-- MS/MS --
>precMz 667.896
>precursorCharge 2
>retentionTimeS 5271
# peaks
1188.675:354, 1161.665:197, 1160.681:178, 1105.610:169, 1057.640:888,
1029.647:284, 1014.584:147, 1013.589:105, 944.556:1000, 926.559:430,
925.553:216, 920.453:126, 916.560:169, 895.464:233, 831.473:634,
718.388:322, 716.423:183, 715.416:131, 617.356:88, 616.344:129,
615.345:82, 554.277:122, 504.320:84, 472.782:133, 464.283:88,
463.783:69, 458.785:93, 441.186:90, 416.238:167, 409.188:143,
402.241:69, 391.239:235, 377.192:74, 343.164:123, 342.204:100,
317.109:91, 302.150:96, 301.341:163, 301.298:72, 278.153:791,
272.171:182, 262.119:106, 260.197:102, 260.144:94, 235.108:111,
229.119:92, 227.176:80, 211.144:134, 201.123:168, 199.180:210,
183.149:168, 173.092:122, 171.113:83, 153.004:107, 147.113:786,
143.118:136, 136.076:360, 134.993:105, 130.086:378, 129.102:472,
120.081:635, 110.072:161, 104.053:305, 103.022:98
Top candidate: YGRIVEILLMK (0.99)
PTMs: none; Elemental formula: C62H107N15O15S; Monoisotopic mass: 1333.7792 Da; Backbone bonds with an ion: 6 of 10; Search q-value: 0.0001; Order not fixed by the main ion series: Y1-R3, I4-E6
Marked peaks:
147.113 y1
278.153 y2
391.239 y3
504.320 y4
377.192 b3
718.388 b6
831.473 b7
416.238 b7²⁺
944.556 b8
472.782 b8²⁺
1057.640 b9
1188.675 b10
129.102 y1-H2O
130.086 y1-NH3
260.144 y2-H2O
916.560 a8
1029.647 a9
1160.681 a10
199.180 IL-CO internal
201.123 VE-CO internal
227.176 IL internal
229.119 VE internal
342.204 IVE internal
104.053 M immonium
136.076 Y immonium

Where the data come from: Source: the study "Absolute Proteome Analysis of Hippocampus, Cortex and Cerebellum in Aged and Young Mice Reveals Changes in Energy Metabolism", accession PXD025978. Species sampled: Mus musculus. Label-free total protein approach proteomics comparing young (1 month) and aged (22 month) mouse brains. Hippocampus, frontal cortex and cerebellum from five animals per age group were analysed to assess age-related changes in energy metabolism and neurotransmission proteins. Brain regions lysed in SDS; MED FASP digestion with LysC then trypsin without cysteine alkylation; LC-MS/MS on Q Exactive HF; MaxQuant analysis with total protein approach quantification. Conditions of this sample: strain: C57BL/10J; extract: SDS lysate, MED FASP LysC and trypsin digest. The protease used was trypsin. Setup: Q Exactive HF, HCD.